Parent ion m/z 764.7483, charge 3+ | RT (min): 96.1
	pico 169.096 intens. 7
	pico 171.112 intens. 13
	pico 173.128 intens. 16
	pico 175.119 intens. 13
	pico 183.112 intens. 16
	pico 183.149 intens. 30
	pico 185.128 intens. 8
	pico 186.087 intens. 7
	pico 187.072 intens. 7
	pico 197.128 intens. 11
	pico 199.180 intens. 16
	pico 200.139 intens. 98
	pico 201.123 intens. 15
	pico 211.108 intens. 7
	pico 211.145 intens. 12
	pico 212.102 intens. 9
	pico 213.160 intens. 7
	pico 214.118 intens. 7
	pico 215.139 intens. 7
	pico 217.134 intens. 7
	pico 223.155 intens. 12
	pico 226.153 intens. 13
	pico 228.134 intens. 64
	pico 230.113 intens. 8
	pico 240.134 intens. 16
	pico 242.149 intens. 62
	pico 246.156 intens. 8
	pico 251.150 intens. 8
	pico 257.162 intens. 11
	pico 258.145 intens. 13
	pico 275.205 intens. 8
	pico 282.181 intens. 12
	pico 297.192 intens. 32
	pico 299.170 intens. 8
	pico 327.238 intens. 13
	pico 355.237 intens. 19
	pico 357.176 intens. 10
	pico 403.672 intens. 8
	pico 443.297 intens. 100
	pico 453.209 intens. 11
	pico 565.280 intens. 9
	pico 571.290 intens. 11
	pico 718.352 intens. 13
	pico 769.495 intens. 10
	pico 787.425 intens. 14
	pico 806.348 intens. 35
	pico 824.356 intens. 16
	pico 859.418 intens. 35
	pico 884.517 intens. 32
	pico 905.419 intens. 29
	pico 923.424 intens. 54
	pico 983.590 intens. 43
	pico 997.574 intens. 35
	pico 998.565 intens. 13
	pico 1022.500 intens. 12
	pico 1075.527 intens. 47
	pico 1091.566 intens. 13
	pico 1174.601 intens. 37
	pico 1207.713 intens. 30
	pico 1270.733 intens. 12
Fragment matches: [(275.205, "y2"), (443.297, "y4"), (769.495, "y7"), (884.517, "y8"), (983.590, "y9"), (1270.733, "y12"), (251.150, "b2"), (824.356, "b8"), (923.424, "b9"), (1022.500, "b10"), (806.348, "b8-H2O"), (403.672, "b8-H2O²⁺"), (905.419, "b9-H2O"), (453.209, "b9-H2O²⁺"), (223.155, "a2"), (282.181, "IPA internal"), (297.192, "PAK internal")]
Candidate: HIEDGQGSVVSSLVDVNIPAKK 90%
Elemental formula: C99H166N28O34
Theoretical neutral mass: 2291.2121 Da
Mass error: +4.8 ppm
Explained intensity: 35%
Bond coverage: 9 of 21
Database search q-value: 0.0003
Source protein: 1,4-alpha-glucan-branching enzyme 1, chloroplastic/amyloplastic (LOC100785968, I1NAK8)
Residues: 116-137
Species: Glycine max
Neutral mass: 2291.223 Da

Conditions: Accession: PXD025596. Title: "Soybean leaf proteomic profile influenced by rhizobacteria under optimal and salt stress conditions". Sampled organism(s): Glycine max. The sample: material: leaf; setting: growth chamber, vermiculite; time: 28 days after planting. The protease here was trypsin. Instrument = Q Exactive HF.